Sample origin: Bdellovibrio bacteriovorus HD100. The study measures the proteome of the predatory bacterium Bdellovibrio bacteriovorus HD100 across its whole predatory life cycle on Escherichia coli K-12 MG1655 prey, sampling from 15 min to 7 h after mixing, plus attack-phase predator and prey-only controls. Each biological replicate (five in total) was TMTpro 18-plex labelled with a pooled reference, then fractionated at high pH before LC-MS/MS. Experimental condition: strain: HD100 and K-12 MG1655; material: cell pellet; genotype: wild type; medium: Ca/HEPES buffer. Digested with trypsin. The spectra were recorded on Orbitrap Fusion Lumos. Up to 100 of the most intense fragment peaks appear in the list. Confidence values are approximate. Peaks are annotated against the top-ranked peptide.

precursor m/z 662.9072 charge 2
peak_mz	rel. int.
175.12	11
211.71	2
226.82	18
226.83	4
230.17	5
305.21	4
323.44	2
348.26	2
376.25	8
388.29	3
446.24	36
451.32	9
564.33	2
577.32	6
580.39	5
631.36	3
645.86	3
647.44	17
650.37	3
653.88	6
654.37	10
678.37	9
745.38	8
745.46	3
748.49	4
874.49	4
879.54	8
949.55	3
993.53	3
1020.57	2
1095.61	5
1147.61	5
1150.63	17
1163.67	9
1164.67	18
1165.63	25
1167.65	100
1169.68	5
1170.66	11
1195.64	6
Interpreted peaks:
y1: 451.32
y3: 647.44
y4: 748.49
y6: 949.55
b1: 376.25
b3: 577.32
b4: 678.37
b6: 874.49
a1: 348.26
whole tag: 305.21
Call: (tmtpro)-ASNTPVK(tmtpro) (confidence 90%)
PTMs: a TMTpro tag on the N-terminus and a TMTpro tag on K7
Precursor error: -0.7 ppm
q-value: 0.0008
Protein match: Uncharacterized protein (Bd2649, Q6MJW7)
Protein positions: 29-35
Neutral mass: 1323.800 Da